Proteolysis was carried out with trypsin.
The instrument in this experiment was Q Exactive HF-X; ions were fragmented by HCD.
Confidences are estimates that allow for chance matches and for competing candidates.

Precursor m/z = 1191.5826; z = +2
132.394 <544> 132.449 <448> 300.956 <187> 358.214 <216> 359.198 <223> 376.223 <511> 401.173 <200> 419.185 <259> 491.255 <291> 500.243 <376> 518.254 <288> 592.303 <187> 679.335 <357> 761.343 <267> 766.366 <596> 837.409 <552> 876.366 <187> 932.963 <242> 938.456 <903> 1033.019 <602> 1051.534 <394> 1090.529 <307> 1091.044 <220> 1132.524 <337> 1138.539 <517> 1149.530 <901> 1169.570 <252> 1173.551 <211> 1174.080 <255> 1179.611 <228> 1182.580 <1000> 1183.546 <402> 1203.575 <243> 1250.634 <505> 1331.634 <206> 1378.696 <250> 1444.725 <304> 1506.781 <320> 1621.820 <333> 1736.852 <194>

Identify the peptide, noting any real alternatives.
1) TTDTVQDDKQAQLTASSTDQTK (prob. 99%)

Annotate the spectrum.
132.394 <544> [?] 132.449 <448> [?] 300.956 <187> [?] 358.214 <216> [y3-H2O] 359.198 <223> [y3-NH3] 376.223 <511> [y3] 401.173 <200> [b4-H2O] 419.185 <259> [b4] 491.255 <291> [y4] 500.243 <376> [b5-H2O] 518.254 <288> [b5] 592.303 <187> [y5] 679.335 <357> [y6] 761.343 <267> [b7] 766.366 <596> [y7] 837.409 <552> [y8] 876.366 <187> [b8] 932.963 <242> [y17++] 938.456 <903> [y9] 1033.019 <602> [y19++] 1051.534 <394> [y10] 1090.529 <307> [y20++] 1091.044 <220> [?] 1132.524 <337> [b10] 1138.539 <517> [?] 1149.530 <901> [?] 1169.570 <252> [?] 1173.551 <211> [?] 1174.080 <255> [?] 1179.611 <228> [y11] 1182.580 <1000> [parent-H2O++] 1183.546 <402> [?] 1203.575 <243> [b11] 1250.634 <505> [y12] 1331.634 <206> [b12] 1378.696 <250> [y13] 1444.725 <304> [b13] 1506.781 <320> [y14] 1621.820 <333> [y15] 1736.852 <194> [y16]

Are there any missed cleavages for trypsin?
Total missed: 1 (after K9).

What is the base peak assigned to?
The annotation at m/z 1182.580 is parent-H2O++, which stands for the whole peptide after loss of water.

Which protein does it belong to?
Serine-rich aggregation substance UasX (uasX, A0A9Q3SX09, Leuconostoc gasicomitatum), residues 50 to 71.

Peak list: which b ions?
b4, b5, b7, b8, b10, b11, b12 and b13.